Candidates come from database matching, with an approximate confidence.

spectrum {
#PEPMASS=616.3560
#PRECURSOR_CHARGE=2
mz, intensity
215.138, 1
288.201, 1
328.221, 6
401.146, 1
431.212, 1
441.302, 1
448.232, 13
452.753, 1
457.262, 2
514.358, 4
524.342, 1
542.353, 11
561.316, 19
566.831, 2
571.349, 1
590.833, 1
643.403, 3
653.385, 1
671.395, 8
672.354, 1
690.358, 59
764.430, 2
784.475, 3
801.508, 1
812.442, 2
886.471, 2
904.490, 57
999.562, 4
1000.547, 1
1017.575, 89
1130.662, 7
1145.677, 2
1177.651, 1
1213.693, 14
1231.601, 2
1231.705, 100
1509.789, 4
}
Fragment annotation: 215.138 (b2); 288.201 (y2); 328.221 (b3); 441.302 (internal LLK(+86.04)); 448.232 (y3); 452.753 (y6²⁺); 457.262 (internal LK(+86.04)E); 514.358 (a4); 524.342 (b4-H2O); 542.353 (b4); 561.316 (y4); 643.403 (a5); 653.385 (b5-H2O); 671.395 (b5); 672.354 (y5-H2O); 690.358 (y5); 784.475 (b6); 886.471 (y6-H2O); 904.490 (y6); 999.562 (y7-H2O); 1000.547 (y7-NH3); 1017.575 (y7); 1130.662 (y8); 1231.705 (precursor)
Sequence: TLLK(+86.04)EIC(+57.02)LR
Match probability: 0.90
Could also be: none
Modified residues: hydroxyisobutyrylation on K4 and carbamidomethylation on C7; Calculated monoisotopic mass: 1230.7006 Da; Mass error: -2.6 ppm; Bond coverage: 7 of 8; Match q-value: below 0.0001; Measured neutral mass: 1230.697 Da

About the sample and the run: Material from Mus musculus was analysed. The sample: material: kidney. Proteins were proteolysed with trypsin. Analysis was carried out on timsTOF Pro. Charge deconvolution was applied to those fragments whose charge was readable.